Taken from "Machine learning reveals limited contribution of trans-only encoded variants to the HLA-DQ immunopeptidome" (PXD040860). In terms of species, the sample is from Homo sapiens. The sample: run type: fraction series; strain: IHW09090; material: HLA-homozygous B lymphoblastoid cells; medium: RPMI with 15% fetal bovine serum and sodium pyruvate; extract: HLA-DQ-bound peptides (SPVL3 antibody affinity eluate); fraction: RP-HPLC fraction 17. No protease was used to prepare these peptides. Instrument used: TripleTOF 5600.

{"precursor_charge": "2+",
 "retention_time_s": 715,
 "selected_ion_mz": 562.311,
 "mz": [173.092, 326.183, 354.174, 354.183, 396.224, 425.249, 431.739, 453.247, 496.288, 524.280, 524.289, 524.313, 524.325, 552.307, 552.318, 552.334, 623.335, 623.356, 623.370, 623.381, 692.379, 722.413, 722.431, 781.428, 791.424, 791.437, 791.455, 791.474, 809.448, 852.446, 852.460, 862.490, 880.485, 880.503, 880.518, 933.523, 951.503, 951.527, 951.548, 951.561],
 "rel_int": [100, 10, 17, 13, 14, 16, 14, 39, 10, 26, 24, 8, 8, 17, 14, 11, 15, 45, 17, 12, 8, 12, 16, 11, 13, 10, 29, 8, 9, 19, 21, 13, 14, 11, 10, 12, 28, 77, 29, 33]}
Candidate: VPAGGAVAVSAAPG (99%)
Modified residues: none; Molecular formula: C49H82N14O16; Intensity explained: 46%; Bond coverage: 7 of 13; Taxon: Homo sapiens; Stretches of unproven order: V1-A6, P13-G14
Fragment ions: y2 at 173.092, b12 at 951.527, b8 at 623.356, b6 at 453.247, a6 at 425.249, b7 at 552.318, b11 at 880.485, b11-H2O at 862.490, b9 at 722.413, b12-H2O at 933.523, y10-H2O at 781.428, b10-H2O at 791.437, b10 at 809.448